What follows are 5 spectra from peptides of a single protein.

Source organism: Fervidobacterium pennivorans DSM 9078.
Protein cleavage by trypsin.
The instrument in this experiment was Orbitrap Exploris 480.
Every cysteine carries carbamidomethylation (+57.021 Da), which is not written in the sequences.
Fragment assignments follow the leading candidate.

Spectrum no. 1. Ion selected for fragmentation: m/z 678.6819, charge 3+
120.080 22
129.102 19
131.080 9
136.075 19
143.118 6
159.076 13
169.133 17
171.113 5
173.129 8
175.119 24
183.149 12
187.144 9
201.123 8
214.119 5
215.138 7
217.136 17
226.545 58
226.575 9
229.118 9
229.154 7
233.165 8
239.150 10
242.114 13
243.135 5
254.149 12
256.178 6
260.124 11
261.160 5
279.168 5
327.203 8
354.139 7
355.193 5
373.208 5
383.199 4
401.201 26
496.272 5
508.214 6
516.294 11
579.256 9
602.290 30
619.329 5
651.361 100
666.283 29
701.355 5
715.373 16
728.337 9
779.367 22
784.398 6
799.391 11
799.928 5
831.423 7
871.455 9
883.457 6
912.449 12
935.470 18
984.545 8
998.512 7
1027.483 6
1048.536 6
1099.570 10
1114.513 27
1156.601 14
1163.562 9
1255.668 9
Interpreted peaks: 175.119 (y_1), 508.214 (y_4), 579.256 (y_5), 666.283 (y_6), 779.367 (y_7), 935.470 (y_9), 1048.536 (y_10), 1163.562 (y_11), 701.355 (y_13++), 831.423 (y_15++), 159.076 (b_2), 260.124 (b_3), 373.208 (b_4), 871.455 (b_8), 1099.570 (b_10), 1156.601 (b_11), 1255.668 (b_12), 602.290 (y_6-CH4SO), 715.373 (y_7-CH4SO), 984.545 (y_10-CH4SO), 242.114 (b_3-H2O), 355.193 (b_4-H2O), 619.329 (b_12-H2O++), 131.080 (a_2), 354.139 (int THD), 120.080 (immonium F)
Best candidate: TGTIFITHDLGVISAM[+15.9949]ADR
Assignment confidence: confident

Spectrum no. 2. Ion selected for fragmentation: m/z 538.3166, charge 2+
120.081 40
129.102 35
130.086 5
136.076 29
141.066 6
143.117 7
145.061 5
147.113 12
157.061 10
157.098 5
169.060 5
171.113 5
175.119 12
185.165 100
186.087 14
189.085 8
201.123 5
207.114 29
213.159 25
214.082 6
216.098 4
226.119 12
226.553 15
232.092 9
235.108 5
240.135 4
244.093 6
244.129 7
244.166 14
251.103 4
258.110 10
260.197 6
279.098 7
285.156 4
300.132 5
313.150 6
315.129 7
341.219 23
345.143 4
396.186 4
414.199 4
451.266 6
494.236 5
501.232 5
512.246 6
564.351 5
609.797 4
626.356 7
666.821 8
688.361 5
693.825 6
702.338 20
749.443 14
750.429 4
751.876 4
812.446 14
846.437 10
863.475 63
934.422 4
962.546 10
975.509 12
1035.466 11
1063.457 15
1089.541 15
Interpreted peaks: 175.119 (y_1), 451.266 (y_3), 564.351 (y_4), 749.443 (y_6), 863.475 (y_7), 962.546 (y_8), 213.159 (b_2), 846.437 (y_7-NH3), 185.165 (a_2), 300.132 (int NGQ), 136.076 (immonium Y)
Best candidate: IVNGQIIYR
Assignment confidence: confident

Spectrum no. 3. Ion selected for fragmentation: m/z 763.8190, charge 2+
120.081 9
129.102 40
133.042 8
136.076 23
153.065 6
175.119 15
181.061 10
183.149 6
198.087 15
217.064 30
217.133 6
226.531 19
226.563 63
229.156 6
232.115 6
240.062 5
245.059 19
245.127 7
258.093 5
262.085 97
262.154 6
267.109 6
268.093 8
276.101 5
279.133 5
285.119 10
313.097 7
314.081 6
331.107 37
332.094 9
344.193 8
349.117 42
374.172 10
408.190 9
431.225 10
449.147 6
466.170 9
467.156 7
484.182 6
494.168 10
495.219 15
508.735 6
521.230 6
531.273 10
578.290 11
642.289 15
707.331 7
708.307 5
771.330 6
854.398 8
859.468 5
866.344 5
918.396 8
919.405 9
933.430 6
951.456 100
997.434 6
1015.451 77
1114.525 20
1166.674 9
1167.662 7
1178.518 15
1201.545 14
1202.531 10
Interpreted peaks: 408.190 (y_4), 495.219 (y_5), 642.289 (y_6), 771.330 (y_7), 918.396 (y_8), 1015.451 (y_9), 1178.518 (y_10), 262.085 (b_2), 349.117 (b_3), 129.102 (y_1-H2O), 344.193 (y_4-CH4SO), 431.225 (y_5-CH4SO), 578.290 (y_6-CH4SO), 707.331 (y_7-CH4SO), 854.398 (y_8-CH4SO), 951.456 (y_9-CH4SO), 997.434 (y_9-H2O), 1201.545 (y_11-CH4SO), 198.087 (b_2-CH4SO), 245.059 (b_2-NH3), 285.119 (b_3-CH4SO), 331.107 (b_3-H2O), 332.094 (b_3-NH3), 494.168 (b_4-H2O), 217.133 (int PF-CO), 245.127 (int PF), 374.172 (int PFE), 120.081 (immonium F), 136.076 (immonium Y), 919.405 (y_8 13C)
Best candidate: M[+15.9949]NSYPFEFSGGM[+15.9949]K
Assignment confidence: confident

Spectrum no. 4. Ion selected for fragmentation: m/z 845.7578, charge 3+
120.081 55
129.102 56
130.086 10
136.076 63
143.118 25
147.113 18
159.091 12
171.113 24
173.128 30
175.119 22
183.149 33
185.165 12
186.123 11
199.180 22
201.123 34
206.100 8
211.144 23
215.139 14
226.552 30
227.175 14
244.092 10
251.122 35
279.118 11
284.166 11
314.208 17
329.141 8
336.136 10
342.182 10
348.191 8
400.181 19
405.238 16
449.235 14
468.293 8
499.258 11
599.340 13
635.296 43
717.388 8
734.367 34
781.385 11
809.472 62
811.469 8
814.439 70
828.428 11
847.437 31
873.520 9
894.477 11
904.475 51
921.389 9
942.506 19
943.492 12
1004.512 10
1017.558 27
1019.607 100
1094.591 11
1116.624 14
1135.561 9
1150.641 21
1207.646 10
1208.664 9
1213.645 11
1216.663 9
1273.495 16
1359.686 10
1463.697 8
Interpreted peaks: 147.113 (y_1), 348.191 (y_4), 449.235 (y_5), 635.296 (y_7), 734.367 (y_8), 847.437 (y_9), 904.475 (y_10), 1017.558 (y_11), 1116.624 (y_12), 1359.686 (y_14), 171.113 (b_2), 400.181 (b_4), 499.258 (b_5), 129.102 (y_1-H2O), 130.086 (y_1-NH3), 186.123 (y_2-H2O), 143.118 (a_2), 120.081 (immonium F)
Best candidate: AVNDVSFDLSQNEVLGIVGETGSGK
Assignment confidence: confident

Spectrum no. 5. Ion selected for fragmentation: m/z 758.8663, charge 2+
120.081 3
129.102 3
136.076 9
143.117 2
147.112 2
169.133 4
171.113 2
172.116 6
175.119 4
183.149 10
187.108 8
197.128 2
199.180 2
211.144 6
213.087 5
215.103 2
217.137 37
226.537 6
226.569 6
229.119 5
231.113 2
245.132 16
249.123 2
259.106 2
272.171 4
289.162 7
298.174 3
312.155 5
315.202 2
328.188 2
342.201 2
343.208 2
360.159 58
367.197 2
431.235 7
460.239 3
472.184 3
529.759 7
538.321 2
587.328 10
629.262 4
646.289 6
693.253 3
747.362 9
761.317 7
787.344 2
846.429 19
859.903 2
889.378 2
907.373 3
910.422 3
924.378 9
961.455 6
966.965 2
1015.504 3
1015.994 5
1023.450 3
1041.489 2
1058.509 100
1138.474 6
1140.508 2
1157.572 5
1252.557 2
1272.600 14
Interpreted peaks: 175.119 (y_1), 272.171 (y_2), 343.208 (y_3), 587.328 (y_5), 747.362 (y_6), 846.429 (y_7), 961.455 (y_8), 1058.509 (y_9), 529.759 (y_9++), 1157.572 (y_10), 1272.600 (y_11), 245.132 (b_2), 360.159 (b_3), 1041.489 (y_9-NH3), 217.137 (a_2), 169.133 (int VP-CO), 187.108 (int DV-CO), 197.128 (int VP), 213.087 (int PD), 215.103 (int DV), 229.119 (int ID), 312.155 (int DVP), 328.188 (int IDV), 472.184 (int PDVC), 120.081 (immonium F)
Best candidate: MIDVPDVCPFAPR
Assignment confidence: confident
Likely co-fragmented peptide: EFEGM[+15.9949]TPVLIDVYDQNDNR/3 at m/z 757.68, with 289.162 (y_2), 646.289 (y_5), 761.317 (y_6), 924.378 (y_7), 1023.450 (y_8), 1138.474 (y_9)

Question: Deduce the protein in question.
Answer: Oligopeptide/dipeptide ABC transporter, ATP-binding protein (Ferpe_1835, H9UEE3).

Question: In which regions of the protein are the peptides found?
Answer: AVNDVSFDLSQNEVLGIVGETGSGK (23-47), IVNGQIIYR (64-72), MNSYPFEFSGGMK (152-164), TGTIFITHDLGVISAMADR (210-228), MIDVPDVCPFAPR (282-294).

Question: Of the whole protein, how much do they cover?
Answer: Together they cover 79 out of 333 residues (24%).